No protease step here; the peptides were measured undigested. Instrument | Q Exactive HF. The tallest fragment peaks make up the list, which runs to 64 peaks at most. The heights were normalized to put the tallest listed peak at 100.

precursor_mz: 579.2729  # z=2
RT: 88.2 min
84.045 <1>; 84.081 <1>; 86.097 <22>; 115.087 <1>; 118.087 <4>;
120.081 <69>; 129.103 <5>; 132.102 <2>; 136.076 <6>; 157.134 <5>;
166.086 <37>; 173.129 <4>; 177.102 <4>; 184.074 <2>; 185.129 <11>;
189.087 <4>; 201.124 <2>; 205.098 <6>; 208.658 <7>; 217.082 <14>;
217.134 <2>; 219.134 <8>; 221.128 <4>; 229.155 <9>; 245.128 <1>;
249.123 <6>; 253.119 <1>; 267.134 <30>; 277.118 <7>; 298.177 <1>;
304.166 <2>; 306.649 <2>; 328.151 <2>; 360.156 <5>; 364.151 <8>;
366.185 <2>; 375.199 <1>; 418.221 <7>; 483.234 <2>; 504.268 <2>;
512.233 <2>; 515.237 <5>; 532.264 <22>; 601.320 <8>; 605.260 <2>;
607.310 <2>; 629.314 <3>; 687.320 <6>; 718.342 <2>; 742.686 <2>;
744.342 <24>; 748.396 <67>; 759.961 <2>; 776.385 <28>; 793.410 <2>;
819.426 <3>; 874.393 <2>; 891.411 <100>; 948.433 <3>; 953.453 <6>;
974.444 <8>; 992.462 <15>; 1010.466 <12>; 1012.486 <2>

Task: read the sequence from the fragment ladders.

In neutral form, the 2+ precursor at m/z 579.2729 has a mass of 1156.531 Da.

y series, reading in from the C-terminus, initial value water plus a proton (19.018):
y1 166.086: +147.068 = F
y2 267.134: +101.048 = T
y? 953.453: +686.319 = an unresolved gap
y? 1010.466: +57.013 = G
From the final y ion to the whole peptide (MH+): 147.07 = F

Beginning at a proton (1.007), read the b ions from the N-terminus:
b2 205.098: +204.091 = a gap (could be F + G, in either order)
b4 418.221: +213.123 = a gap (could be G + R, or N + V, in either order)
b5 532.264: +114.043 = N
b6 629.314: +97.050 = P
b7 776.385: +147.071 = F
b8 891.411: +115.026 = D
b9 992.462: +101.051 = T
Step from the last b ion to MH+ less water: 147.07 = F

Result: FG[213.123 Da]NPFDTF, incomplete where a mass is shown.

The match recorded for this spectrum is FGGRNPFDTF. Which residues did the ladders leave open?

GR weighs 213.123, for the gap of 213.123.
The whole peptide comes to 1156.530 Da, against 1156.531 measured.

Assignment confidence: confident
Fragment ions: 891.411 b8; 120.081 immonium F; 166.086 y1; 267.134 y2; 776.385 b7; 532.264 b5; 992.462 b9; 217.082 internal-DT; 1010.466 y9; 974.444 b9-H2O; 601.320 a6; 364.151 y3-H2O; 418.221 b4; 249.123 y2-H2O; 953.453 y8; 205.098 b2; 360.156 internal-PFD; 515.237 b5-NH3; 177.102 a2; 189.087 internal-DT-CO; 629.314 b6; 306.649 b6-NH3++; 217.134 internal-PF-CO; 874.393 b8-NH3; 504.268 a5; 245.128 internal-PF